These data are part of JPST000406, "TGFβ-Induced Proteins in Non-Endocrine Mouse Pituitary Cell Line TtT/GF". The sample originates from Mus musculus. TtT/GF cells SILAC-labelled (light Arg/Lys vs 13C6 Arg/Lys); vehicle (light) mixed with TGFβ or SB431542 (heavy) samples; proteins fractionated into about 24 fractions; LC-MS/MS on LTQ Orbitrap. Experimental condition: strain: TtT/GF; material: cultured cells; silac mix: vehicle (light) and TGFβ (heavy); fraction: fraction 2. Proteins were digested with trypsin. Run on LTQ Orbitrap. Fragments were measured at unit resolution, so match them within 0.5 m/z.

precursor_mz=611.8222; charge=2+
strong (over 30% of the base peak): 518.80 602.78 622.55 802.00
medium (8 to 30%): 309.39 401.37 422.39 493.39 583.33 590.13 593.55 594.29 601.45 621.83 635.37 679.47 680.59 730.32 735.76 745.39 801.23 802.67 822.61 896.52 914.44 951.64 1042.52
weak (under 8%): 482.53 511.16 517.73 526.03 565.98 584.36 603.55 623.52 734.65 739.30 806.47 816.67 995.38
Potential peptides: {"GDVESIEAIQR[Label:13C(6)]": "firm, 99%"}
Modified residues: a heavy SILAC label on R11 | Chemical formula: C44[13C]6H85N15O20 | Monoisotopic mass: 1221.6297 Da | Precursor error: +0.2 ppm | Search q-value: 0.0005 | Taxon: Mus musculus
Annotation: 309.39: y2+, 401.37: b4+, 422.39: y3+, 493.39: y4+, 526.03: y9++, 583.33: b6-H2O+ or y10++, 601.45: b6+, 602.78: precursor-H2O++, 622.55: y5+, 623.52: y5+ 13C, 730.32: b7+, 735.76: y6+, 801.23: b8+, 822.61: y7+, 896.52: b9-H2O+, 914.44: b9+, 951.64: y8+, 1042.52: b10+